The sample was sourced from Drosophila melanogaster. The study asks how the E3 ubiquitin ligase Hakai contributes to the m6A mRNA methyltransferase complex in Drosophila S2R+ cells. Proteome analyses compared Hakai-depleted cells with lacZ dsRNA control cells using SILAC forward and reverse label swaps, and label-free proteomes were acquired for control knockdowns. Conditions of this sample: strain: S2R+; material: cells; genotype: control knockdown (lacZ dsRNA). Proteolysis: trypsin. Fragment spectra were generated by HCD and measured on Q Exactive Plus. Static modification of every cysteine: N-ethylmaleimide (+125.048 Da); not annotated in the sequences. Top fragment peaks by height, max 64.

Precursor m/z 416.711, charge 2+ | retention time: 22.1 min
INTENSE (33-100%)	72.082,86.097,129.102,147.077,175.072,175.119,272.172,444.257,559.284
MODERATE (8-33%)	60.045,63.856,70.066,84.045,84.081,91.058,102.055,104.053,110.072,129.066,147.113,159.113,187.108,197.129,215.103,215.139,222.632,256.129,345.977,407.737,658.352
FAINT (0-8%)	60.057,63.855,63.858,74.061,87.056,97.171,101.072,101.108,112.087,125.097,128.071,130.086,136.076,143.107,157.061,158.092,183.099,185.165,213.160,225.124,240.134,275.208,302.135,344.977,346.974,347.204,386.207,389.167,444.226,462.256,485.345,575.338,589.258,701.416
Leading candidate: SSVDPTAR (confident, 99%)
Modified residues: none
Molecular formula: C33H57N11O14
Calculated mass: 831.4086 Da
Intensity explained: 52%
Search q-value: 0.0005
Explained peaks: 175.119 is y(1) +R, 347.204 is y(3) +TA, 444.257 is y(4) +P, 222.632 is y(4)²⁺, 559.284 is y(5) +D, 658.352 is y(6) +V, 175.072 is b(2) +SS, 389.167 is b(4) +VD, 158.092 is y(1)-NH3, 157.061 is b(2)-H2O, 256.129 is b(3)-H2O, 60.045 is a(1), 147.077 is a(2), 159.113 is SV-CO internal, 187.108 is SV internal, 215.103 is VD internal, 302.135 is SVD internal, 70.066 is immonium P, 72.082 is immonium V, 74.061 is immonium T, 112.087 is immonium R-NH3